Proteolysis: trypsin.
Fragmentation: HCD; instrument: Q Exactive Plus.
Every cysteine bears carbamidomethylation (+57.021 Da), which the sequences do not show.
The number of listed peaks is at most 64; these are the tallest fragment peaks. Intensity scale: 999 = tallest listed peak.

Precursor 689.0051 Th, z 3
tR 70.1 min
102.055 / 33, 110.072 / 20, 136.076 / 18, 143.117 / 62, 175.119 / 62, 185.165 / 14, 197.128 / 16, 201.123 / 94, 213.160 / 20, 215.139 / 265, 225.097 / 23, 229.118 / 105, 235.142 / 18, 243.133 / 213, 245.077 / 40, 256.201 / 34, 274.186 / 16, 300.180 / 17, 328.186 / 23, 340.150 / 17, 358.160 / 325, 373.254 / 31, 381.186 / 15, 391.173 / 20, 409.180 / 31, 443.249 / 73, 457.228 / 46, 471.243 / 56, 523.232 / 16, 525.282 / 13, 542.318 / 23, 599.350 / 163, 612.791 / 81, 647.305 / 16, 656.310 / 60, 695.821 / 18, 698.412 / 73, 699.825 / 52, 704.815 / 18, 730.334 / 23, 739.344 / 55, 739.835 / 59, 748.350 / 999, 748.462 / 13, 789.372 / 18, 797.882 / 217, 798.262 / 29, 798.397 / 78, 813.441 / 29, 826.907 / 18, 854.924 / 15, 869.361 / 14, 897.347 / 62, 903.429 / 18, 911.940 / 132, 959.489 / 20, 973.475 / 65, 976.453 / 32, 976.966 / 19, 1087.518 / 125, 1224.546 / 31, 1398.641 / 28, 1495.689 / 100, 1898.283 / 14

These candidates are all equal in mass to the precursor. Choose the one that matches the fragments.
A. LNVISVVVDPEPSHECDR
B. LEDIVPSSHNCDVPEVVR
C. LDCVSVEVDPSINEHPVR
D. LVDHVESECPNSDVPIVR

Pick B, LEDIVPSSHNCDVPEVVR. b and y ions that find a matching peak: 2 for A, 21 for B, 4 for C and 6 for D.

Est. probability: 99%
Ions assigned: 102.055 (imm(E)), 110.072 (imm(H)), 175.119 (y1), 185.165 (int. IV-28), 197.128 (int. VP), 201.123 (int. DI-28), 213.160 (int. IV), 215.139 (a2), 225.097 (int. SH), 229.118 (int. DI), 243.133 (b2), 245.077 (int. ED), 274.186 (y2), 300.180 (y5(2+)), 328.186 (int. DIV), 340.150 (b3-18), 358.160 (b3), 373.254 (y3), 409.180 (int. PSSH), 443.249 (a4), 457.228 (int. EDIV), 471.243 (b4), 599.350 (y5), 612.791 (y10(2+)), 647.305 (y11-18(2+)), 656.310 (y11(2+)), 698.412 (y6), 699.825 (y12(2+)), 739.344 (y13-18(2+)), 739.835 (y13-17(2+)), 748.350 (y13(2+)), 789.372 (y14-17(2+)), 797.882 (y14(2+)), 813.441 (y7), 903.429 (y16-17(2+)), 911.940 (y16(2+)), 973.475 (y8), 976.453 (y17(2+)), 1087.518 (y9), 1398.641 (y12), 1495.689 (y13)